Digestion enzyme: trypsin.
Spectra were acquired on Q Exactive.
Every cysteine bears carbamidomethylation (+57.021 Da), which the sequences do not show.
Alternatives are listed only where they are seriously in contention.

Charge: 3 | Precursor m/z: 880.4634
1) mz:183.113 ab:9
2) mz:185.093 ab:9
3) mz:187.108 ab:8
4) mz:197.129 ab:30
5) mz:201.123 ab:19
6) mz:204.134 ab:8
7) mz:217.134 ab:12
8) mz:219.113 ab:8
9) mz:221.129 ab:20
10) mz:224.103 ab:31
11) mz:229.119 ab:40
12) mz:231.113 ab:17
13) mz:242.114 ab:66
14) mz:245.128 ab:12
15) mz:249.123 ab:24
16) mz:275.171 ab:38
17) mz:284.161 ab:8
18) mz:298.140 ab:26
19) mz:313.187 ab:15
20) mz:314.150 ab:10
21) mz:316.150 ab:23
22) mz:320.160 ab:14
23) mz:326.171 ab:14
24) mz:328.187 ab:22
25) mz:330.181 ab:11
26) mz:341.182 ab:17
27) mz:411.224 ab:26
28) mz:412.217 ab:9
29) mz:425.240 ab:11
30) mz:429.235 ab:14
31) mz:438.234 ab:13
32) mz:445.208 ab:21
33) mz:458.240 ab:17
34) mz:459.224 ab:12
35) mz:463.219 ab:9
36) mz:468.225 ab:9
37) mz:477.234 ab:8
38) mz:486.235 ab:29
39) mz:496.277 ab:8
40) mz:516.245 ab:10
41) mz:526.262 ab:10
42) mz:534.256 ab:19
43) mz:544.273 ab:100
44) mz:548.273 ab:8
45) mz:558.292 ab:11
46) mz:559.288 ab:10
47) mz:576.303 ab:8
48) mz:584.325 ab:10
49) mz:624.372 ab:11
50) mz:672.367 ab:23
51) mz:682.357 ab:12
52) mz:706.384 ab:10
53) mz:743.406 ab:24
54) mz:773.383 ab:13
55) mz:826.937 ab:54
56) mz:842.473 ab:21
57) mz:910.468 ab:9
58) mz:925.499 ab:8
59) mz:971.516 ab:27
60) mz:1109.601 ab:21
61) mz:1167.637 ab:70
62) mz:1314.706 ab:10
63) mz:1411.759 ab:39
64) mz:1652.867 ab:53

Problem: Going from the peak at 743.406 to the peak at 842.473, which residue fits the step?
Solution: Taking the difference yields 99.067, in agreement with valine (V), residue mass 99.068.

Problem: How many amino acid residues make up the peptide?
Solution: The peptide has 27 residues.

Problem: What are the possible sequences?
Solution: {"IDVTFAGSPVPGSPFPVEVAKPGDAGK": "99%"}

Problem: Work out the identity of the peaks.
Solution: 185.09 int SP; 187.11 y2-NH3+; 197.13 int PV; 201.12 a2+; 204.13 y2+; 217.13 int PF-CO; 219.11 int FA; 221.13 int TF-CO; 224.10 int GSP-H2O; 229.12 b2+; 231.11 int TF-H2O; 242.11 int GSP; 245.13 int PF; 249.12 int TF; 275.17 y3+; 284.16 int SPV; 298.14 int DVT-H2O; 316.15 int DVT; 320.16 int TFA; 326.17 int PVE; 328.19 b3+; 341.18 int GSPV; 411.22 b4-H2O+; 425.24 int PVEV; 429.24 b4+; 438.23 int PVPGS; 463.22 int DVTF; 486.24 int PGSPF; 496.28 int PVEVA; 526.26 y6-H2O+; 544.27 y6+; 558.29 b5-H2O+; 576.30 b5+; 584.33 y12++; 624.37 int PVEVAK; 672.37 y7+; 706.38 y14++; 743.41 y8+; 773.38 b8-H2O+; 826.94 y17++; 842.47 y9+; 971.52 y10+; 1167.64 y12+; 1314.71 y13+; 1411.76 y14+; 1652.87 y17+

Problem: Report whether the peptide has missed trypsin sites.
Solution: None.

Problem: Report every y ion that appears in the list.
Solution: y2, y3, y6, y7, y8, y9, y10, y12, y13, y14 and y17.